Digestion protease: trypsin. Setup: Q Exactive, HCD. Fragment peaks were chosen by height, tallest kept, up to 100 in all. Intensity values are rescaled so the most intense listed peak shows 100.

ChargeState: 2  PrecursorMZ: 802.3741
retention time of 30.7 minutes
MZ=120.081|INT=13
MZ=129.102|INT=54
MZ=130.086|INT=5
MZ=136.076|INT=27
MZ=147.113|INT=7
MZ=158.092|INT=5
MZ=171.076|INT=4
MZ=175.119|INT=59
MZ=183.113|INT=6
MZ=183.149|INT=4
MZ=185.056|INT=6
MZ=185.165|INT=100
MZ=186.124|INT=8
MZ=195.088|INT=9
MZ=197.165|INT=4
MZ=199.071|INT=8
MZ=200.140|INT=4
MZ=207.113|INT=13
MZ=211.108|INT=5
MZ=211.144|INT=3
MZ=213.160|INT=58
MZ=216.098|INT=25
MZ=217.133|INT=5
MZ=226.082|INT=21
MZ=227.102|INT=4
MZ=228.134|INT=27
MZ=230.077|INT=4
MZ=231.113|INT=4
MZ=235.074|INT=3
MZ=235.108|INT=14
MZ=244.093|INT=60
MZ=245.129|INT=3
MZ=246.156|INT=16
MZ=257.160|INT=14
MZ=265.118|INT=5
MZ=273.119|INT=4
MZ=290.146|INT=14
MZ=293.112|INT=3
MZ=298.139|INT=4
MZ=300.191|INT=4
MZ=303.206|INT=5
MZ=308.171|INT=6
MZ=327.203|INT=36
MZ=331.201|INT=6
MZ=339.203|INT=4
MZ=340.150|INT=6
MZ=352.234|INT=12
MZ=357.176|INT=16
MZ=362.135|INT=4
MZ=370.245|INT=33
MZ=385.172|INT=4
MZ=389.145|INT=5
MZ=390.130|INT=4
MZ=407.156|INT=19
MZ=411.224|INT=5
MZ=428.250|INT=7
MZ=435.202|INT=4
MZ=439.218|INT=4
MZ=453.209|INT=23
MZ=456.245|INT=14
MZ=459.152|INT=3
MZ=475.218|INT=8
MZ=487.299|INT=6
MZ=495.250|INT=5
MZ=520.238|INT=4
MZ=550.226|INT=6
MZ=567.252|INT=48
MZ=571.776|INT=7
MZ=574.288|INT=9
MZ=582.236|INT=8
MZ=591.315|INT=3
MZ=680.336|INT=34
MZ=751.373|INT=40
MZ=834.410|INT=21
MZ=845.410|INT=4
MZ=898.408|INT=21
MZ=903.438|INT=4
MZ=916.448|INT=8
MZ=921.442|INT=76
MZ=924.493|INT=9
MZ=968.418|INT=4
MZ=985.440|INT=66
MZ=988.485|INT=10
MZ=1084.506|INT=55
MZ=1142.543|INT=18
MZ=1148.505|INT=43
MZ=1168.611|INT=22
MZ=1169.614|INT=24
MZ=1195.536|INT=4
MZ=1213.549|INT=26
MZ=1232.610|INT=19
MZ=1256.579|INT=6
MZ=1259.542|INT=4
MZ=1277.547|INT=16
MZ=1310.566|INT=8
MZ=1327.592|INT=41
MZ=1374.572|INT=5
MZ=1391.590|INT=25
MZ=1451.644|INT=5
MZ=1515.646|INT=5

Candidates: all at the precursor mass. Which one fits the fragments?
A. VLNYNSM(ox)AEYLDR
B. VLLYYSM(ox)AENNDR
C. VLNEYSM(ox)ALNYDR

C fits best. Matches among the b and y ions: 6 for A, 4 for B and 14 for C.

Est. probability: 99%
What each peak is: 185.165 a2 | 921.442 y8-64 | 985.440 y8 | 244.093 NE internal | 175.119 y1 | 213.160 b2 | 1084.506 y9-64 | 567.252 y4 | 1148.505 y9 | 1327.592 y11-64 | 751.373 y6 | 327.203 b3 | 680.336 y5 | 136.076 imm. Y | 228.134 LN internal | 1213.549 y10-64 | 216.098 NE-28 internal | 1391.590 y11 | 453.209 y3 | 226.082 NE-18 internal | 834.410 y7-64 | 898.408 y7 | 407.156 NEY internal | 357.176 LNE internal | 1277.547 y10 | 290.146 y2 | 456.245 b4 | 428.250 a4 | 550.226 y4-17 | 389.145 NEY-18 internal | 158.092 y1-17 | 1374.572 y11-17 | 265.118 EY-28 internal | 439.218 b4-17 | 435.202 y3-18 | 200.140 LN-28 internal | 520.238 LNEY internal | 1259.542 y10-18 | 968.418 y8-17 | 273.119 y2-17 | 293.112 EY internal | 235.074 SM(ox) internal